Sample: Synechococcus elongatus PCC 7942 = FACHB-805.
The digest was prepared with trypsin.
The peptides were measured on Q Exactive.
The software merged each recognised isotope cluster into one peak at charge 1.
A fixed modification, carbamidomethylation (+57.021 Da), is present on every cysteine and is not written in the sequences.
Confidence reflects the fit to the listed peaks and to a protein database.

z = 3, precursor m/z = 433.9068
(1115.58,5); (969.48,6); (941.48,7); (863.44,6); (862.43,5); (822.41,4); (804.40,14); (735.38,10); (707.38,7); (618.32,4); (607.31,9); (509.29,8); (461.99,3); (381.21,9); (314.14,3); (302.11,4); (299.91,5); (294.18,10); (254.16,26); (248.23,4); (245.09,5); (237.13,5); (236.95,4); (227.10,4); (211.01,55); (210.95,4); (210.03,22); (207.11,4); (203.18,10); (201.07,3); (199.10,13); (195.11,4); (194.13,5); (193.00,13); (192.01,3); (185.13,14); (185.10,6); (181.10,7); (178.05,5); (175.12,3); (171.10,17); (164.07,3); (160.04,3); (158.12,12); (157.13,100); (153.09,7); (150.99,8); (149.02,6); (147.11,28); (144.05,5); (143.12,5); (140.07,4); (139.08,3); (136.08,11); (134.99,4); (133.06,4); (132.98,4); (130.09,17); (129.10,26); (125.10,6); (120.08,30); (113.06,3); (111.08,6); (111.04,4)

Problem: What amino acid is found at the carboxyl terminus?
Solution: Lysine, K.

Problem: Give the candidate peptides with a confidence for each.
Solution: {"AIPRPGTPESFK": "99%"}

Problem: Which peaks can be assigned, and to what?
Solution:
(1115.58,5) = y10; (969.48,6) = ?; (941.48,7) = ?; (863.44,6) = ?; (862.43,5) = y8; (822.41,4) = ?; (804.40,14) = ?; (735.38,10) = ?; (707.38,7) = ?; (618.32,4) = ?; (607.31,9) = y5; (509.29,8) = internal PRPGT; (461.99,3) = ?; (381.21,9) = y3; (314.14,3) = internal PES; (302.11,4) = ?; (299.91,5) = ?; (294.18,10) = y2; (254.16,26) = ?; (248.23,4) = ?; (245.09,5) = ?; (237.13,5) = ?; (236.95,4) = ?; (227.10,4) = ?; (211.01,55) = ?; (210.95,4) = ?; (210.03,22) = ?; (207.11,4) = ?; (203.18,10) = ?; (201.07,3) = ?; (199.10,13) = ?; (195.11,4) = ?; (194.13,5) = ?; (193.00,13) = ?; (192.01,3) = ?; (185.13,14) = b2; (185.10,6) = ?; (181.10,7) = ?; (178.05,5) = ?; (175.12,3) = ?; (171.10,17) = ?; (164.07,3) = ?; (160.04,3) = ?; (158.12,12) = ?; (157.13,100) = a2; (153.09,7) = ?; (150.99,8) = ?; (149.02,6) = ?; (147.11,28) = y1; (144.05,5) = ?; (143.12,5) = ?; (140.07,4) = ?; (139.08,3) = ?; (136.08,11) = ?; (134.99,4) = ?; (133.06,4) = ?; (132.98,4) = ?; (130.09,17) = y1-NH3; (129.10,26) = y1-H2O; (125.10,6) = ?; (120.08,30) = immonium F; (113.06,3) = ?; (111.08,6) = ?; (111.04,4) = ?